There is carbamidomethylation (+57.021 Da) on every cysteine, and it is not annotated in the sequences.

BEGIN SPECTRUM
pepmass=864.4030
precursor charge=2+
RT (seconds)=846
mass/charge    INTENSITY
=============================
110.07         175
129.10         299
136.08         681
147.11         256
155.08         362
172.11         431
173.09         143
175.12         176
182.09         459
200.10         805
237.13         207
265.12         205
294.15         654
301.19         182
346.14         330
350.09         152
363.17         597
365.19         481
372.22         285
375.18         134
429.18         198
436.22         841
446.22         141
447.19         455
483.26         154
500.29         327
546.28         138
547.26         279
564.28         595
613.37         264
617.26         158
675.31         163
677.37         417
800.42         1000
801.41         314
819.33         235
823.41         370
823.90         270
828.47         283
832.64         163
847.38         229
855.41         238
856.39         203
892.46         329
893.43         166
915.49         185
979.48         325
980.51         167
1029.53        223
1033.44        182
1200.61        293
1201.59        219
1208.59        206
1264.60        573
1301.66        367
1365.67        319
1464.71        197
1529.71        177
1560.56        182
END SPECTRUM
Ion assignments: 129.10 is y1-18, 136.08 is imm Y, 147.11 is y1, 172.11 is a2, 182.09 is b2-18, 200.10 is b2, 265.12 is YT internal, 294.15 is y2, 301.19 is y3-64, 346.14 is b3-17, 363.17 is b3, 365.19 is y3, 372.22 is y4-64, 436.22 is y4, 447.19 is b4-17, 500.29 is y5-64, 547.26 is y10^2, 564.28 is y5, 617.26 is b6-18, 677.37 is y6, 819.33 is b8-17, 855.41 is parent-18^2, 892.46 is y8, 915.49 is y9-64, 979.48 is y9, 1033.44 is b10-18, 1264.60 is y12, 1365.67 is y13, 1464.71 is y14-64
Best candidate: QAYTGNNSSQIQAAM(ox)K - 0.99
Modified residues: oxidation on M15; Formula: C70H114N22O27S; Calculated mass: 1726.7944 Da; Protein's organism: Homo sapiens; Stretches of unproven order: Q1-A2, G5-N6, S9-Q10

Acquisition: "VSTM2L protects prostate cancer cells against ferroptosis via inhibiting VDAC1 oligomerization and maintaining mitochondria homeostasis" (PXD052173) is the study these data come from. Sample from Homo sapiens. Conditions of this sample: strain: LNCaP; material: cells; health: prostate cancer; genotype: overexpression of Flag-VDAC1; treatment: anti-Flag pull-down of VDAC1; extract: anti-Flag immunoprecipitate, gel bands. The protease used was trypsin. Fragmentation was carried out by HCD, with Q Exactive HF as the instrument.